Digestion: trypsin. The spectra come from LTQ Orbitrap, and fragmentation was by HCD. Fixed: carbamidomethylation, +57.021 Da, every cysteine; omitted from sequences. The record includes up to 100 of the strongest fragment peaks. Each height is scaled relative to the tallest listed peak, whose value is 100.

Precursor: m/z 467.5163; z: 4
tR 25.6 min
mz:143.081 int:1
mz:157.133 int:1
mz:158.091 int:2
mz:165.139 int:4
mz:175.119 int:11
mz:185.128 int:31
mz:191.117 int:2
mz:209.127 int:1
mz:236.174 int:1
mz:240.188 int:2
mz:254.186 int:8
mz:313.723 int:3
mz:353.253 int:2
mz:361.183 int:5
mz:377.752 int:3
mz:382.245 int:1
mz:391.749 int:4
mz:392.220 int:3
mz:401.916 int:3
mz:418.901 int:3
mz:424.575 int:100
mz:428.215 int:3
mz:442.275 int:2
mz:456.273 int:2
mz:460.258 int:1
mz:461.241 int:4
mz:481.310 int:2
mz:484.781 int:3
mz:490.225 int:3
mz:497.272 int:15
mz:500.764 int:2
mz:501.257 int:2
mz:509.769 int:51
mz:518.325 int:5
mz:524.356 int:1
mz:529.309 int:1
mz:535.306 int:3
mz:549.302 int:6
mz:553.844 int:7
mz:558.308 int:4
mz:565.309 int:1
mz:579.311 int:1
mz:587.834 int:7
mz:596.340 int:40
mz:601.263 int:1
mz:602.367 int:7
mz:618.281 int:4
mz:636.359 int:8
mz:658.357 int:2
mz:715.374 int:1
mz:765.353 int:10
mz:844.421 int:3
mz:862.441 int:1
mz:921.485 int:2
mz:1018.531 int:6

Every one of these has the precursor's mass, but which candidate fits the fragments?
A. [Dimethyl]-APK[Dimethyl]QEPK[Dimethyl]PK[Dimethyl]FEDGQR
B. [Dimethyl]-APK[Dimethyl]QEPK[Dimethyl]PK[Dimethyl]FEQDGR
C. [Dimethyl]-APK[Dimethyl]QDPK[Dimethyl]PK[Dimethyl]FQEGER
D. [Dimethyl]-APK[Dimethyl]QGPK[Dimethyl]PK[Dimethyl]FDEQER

Choice C ([Dimethyl]-APK[Dimethyl]QDPK[Dimethyl]PK[Dimethyl]FQEGER). Matches (b and y ions) = 3 for A, 3 for B, 16 for C and 3 for D.

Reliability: strong, 90%
Matched peaks:
y1 +R 175.119
y3 +GE 361.183
y4 +E 490.225
y5 +Q 618.281
y6 +F 765.353
y7 +K[Dimethyl] 921.485
y7^2+ 461.241
y8 +P 1018.531
y8^2+ 509.769
y9^2+ +K[Dimethyl] 587.834
y9^3+ 392.220
y10^2+ +P 636.359
y10^3+ 424.575
b3 +[Dimethyl]-APK[Dimethyl] 353.253
b4 +Q 481.310
b5 +D 596.340
y1-17 158.091
y5-17 601.263
y8-18^2+ 500.764
y8-17^2+ 501.257
b5-17 579.311
internal PK[Dimethyl] 254.186
internal PK[Dimethyl]Q 382.245
internal PK[Dimethyl]QD 497.272
internal PK[Dimethyl]FQ 529.309
internal PK[Dimethyl]FQE 658.357
internal PK[Dimethyl]FQEG 715.374